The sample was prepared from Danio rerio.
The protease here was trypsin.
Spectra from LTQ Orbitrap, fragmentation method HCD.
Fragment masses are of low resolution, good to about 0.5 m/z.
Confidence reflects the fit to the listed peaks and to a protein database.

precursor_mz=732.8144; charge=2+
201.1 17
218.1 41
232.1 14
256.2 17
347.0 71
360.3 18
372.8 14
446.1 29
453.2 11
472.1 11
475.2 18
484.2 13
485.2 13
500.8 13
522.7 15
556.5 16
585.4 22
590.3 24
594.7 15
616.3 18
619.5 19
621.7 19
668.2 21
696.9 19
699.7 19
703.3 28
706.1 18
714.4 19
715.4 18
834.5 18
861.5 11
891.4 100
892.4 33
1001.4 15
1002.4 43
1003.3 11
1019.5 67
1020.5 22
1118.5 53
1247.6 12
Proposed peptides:
1. GC(cam)EVQGMLDDQGR (99%)
Mods: carbamidomethylation on C2
Molecular formula: C56H93N19O23S2
Precursor error: +0.6 ppm
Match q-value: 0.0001
Protein: RNA helicase aquarius isoform X1 (aqr, A0AC58HMG0)
Organism: Danio rerio
Precursor neutral mass: 1463.614 Da
Order not shown by the fragments: G1-C2, G12-R13
What each peak is: 201.1 [b2-17] | 218.1 [b2] | 232.1 [y2] | 347.0 [b3] | 360.3 [y3] | 446.1 [b4] | 475.2 [y4] | 590.3 [y5] | 703.3 [y6] | 834.5 [y7] | 891.4 [y8] | 892.4 [y8 isotope] | 1001.4 [y9-18] | 1002.4 [y9-17] | 1003.3 [y9-17 isotope] | 1019.5 [y9] | 1020.5 [y9 isotope] | 1118.5 [y10] | 1247.6 [y11]